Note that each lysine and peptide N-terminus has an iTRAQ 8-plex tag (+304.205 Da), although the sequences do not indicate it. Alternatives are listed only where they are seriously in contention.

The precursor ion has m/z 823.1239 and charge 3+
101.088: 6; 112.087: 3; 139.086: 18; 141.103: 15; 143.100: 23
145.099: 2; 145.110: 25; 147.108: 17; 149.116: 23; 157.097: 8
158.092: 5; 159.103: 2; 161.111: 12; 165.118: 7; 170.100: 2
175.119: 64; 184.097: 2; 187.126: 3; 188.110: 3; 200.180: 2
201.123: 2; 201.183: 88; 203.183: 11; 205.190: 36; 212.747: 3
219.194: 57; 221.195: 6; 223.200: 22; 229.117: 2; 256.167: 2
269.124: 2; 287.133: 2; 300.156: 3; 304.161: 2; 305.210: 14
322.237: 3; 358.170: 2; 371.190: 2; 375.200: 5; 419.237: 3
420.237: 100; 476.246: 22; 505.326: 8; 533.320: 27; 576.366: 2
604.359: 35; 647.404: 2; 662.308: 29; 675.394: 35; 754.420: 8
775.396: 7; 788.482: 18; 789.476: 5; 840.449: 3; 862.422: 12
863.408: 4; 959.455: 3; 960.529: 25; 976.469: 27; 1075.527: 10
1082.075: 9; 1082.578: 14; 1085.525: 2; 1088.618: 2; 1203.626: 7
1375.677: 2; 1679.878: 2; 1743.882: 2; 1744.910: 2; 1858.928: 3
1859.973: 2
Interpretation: DLAALGDKVNSLGETAER
Confidence in the match: high, 99%
PTMs: only the fixed ones | Theoretical neutral mass: 2466.3539 Da | Precursor mass error: -1.6 ppm | Explained intensity: 51% | Bond coverage: 15 of 17 | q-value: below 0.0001 | Neutral mass: 2466.350 Da
Peak identities: immonium R-NH3 = 112.087 | y1-NH3 = 158.092 | y1 = 175.119 | int SL = 201.123 | int LAA = 256.167 | y2-NH3 = 287.133 | int LGE = 300.156 | y2 = 304.161 | whole tag = 305.210 | y3-NH3 = 358.170 | y3 = 375.200 | b1 = 420.237 | y4 = 476.246 | a2 = 505.326 | b2 = 533.320 | a3 = 576.366 | b3 = 604.359 | a4 = 647.404 | y6 = 662.308 | b4 = 675.394 | y11^2+ = 754.420 | y7 = 775.396 | b5 = 788.482 | y13^2+ = 840.449 | y8 = 862.422 | y9-NH3 = 959.455 | b7 = 960.529 | y9 = 976.469 | y10 = 1075.527 | y13 = 1679.878

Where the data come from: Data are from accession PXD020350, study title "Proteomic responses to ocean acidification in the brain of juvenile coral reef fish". This one is from Acanthochromis polyacanthus. Recorded for this sample: material: whole brain; time: juvenile, 5 weeks old; extract: protein, tryptic peptides, SCX fractionated; mixed channels: control and elevated CO2 (short-term, long-term, inter-generational) for sensitive and tolerant parental phenotypes. Protein digestion was performed with trypsin. Instrument | Q Exactive HF.